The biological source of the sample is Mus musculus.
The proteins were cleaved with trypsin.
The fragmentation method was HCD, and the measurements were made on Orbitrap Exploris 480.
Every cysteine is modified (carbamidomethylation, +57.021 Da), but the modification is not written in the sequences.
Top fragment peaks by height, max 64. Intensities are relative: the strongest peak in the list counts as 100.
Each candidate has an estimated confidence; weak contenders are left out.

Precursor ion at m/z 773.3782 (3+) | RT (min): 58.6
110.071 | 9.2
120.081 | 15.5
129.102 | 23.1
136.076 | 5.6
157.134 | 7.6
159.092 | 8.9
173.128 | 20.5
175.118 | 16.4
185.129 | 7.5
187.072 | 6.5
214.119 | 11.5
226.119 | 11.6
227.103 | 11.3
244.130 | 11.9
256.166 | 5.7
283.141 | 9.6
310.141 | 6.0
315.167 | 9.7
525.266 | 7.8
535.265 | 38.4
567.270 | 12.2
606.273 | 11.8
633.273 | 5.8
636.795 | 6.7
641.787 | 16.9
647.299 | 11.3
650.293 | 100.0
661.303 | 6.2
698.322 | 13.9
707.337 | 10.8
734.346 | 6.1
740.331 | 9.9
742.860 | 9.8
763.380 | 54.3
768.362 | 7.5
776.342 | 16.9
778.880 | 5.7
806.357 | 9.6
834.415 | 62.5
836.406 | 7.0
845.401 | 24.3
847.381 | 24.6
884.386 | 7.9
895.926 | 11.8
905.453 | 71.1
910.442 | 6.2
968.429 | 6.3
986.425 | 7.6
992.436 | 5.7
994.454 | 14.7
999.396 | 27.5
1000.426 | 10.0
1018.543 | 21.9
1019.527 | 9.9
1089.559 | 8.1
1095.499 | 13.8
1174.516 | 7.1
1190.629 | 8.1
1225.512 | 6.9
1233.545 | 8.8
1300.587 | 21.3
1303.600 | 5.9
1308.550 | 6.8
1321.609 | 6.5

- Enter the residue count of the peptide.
  Residue count: 21.

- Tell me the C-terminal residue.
  R, arginine.

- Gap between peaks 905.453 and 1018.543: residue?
  The gap comes to 113.090. The residue that fits is leucine or isoleucine (L/I), residue mass 113.084.

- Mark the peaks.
  int AI-CO = 157.134, y1 = 175.118, int AI = 185.129, b2-H2O = 226.119, b2-NH3 = 227.103, b2 = 244.130, int AIA = 256.166, int PGQ = 283.141, b3 = 315.167, int PGQLE = 525.266, y4 = 535.265, b11-H2O^2 = 606.273, y5-NH3 = 633.273, b12-H2O^2 = 641.787, y5 = 650.293, b13^2 = 707.337, b14-NH3^2 = 734.346, b14^2 = 742.860, y6 = 763.380, y7 = 834.415, y8 = 905.453, y9 = 1018.543, y10 = 1089.559, y11 = 1190.629, b12 = 1300.587

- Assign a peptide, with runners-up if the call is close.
  DKAPGQLECETAIAALN[Deamidated]SCLR
Confidence: near certain, 98%
Not ruled out: none in contention

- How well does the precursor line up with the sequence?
  The error is +3.7 ppm relative to the theoretical m/z of 773.3754.